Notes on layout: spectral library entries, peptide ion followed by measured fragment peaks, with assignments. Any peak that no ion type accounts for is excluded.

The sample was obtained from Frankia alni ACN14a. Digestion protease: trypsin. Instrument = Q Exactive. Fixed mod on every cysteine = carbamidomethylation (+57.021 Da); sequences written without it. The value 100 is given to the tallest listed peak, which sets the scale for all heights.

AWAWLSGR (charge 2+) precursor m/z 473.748
86.097	81	L/I immonium
112.087	3	R-NH3 immonium
158.092	9	y1-NH3
159.091	24	W immonium
175.119	30	y1
201.123	4	internal-LS
230.129	62	a2
232.140	3	y2
258.124	81	b2
301.156	3	y3-H2O
302.146	8	y3-NH3
319.173	17	y3
329.159	8	b3
432.258	39	y4
618.335	45	y5
671.366	2	y6-H2O
689.372	100	y6
Certainty: 99%

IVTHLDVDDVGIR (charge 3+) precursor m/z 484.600
110.072	40	H immonium
143.118	13	internal-GI-CO
158.092	13	y1-NH3
171.114	11	internal-GI
175.119	87	y1
185.165	100	a2
187.108	17	internal-DV-CO
201.123	12	internal-VT
213.160	33	b2
215.103	8	internal-DV
223.154	9	internal-HL-CO
239.114	51	internal-TH
251.149	12	internal-HL
288.203	7	y2
296.197	8	b3-H2O
328.197	9	y3-NH3
338.183	18	internal-VTH
345.224	100	y3
352.196	17	internal-THL
366.176	7	internal-HLD
433.255	7	b4-H2O
444.293	65	y4
451.267	15	b4
467.225	20	internal-THLD
559.321	40	y5
569.798	29	y10^2
620.320	21	y11^2
669.856	7	y12^2
674.347	28	y6
679.378	27	b6
773.412	16	y7
888.444	44	y8
893.476	7	b8
1001.526	49	y9
1008.504	19	b9
Certainty: 99%